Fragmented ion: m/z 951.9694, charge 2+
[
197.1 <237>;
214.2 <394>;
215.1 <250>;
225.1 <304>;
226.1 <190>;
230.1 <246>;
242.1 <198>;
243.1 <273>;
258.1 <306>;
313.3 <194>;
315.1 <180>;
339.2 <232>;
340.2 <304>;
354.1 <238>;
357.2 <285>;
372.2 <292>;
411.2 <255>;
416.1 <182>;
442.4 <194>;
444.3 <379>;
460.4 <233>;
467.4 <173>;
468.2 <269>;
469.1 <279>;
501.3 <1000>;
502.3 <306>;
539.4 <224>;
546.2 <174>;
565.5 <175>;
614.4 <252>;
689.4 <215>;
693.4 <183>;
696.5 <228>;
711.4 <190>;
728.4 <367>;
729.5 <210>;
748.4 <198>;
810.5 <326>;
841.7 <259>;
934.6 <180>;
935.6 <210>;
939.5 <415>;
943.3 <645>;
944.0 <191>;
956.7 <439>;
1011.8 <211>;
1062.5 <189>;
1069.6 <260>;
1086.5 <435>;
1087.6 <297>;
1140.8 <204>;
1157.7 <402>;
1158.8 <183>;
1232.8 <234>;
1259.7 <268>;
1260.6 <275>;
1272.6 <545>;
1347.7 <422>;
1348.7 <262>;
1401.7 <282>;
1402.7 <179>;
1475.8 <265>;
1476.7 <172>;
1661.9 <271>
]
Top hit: QLDAGADYLDLNIGPAEK (strong, 90%)
Chemical formula: C83H131N21O30 | Calculated mass: 1901.9371 Da | Explained intensity: 56% | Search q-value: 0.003 | Precursor neutral mass: 1901.924 Da | Order not shown by the fragments: Q1-L2, G5-A6, P15-K18
Fragment matches: {"a2": 214.2, "b2-NH3": 225.1, "b2": 242.1, "y2-H2O": 258.1, "b3-H2O": 339.2, "b3-NH3": 340.2, "b3": 357.2, "b4-NH3": 411.2, "y4": 444.3, "b5-H2O": 467.4, "b5-NH3": 468.2, "y5": 501.3, "y5 13C": 502.3, "y6": 614.4, "y7-NH3": 711.4, "y7": 728.4, "y7 13C": 729.5, "y9-NH3": 939.5, "parent-H2O^2+": 943.3, "y9": 956.7, "b10": 1062.5, "y10": 1069.6, "y11": 1232.8, "b12-NH3": 1272.6, "y12": 1347.7, "y12 13C": 1348.7, "y13-NH3": 1401.7, "b13": 1402.7, "y14": 1475.8, "y14 13C": 1476.7, "y16": 1661.9}

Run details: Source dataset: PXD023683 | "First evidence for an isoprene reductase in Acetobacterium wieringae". Sample conditions: organism: enrichment culture (Acetobacterium wieringae and Comamonas sp.); material: cells; medium: H2/bicarbonate minimal medium; treatment: no isoprene; time: 10 days. Protein cleavage by trypsin. Precursors were fragmented using HCD; instrument: Orbitrap Fusion Lumos. Expect fragment mass errors of up to 0.5 m/z.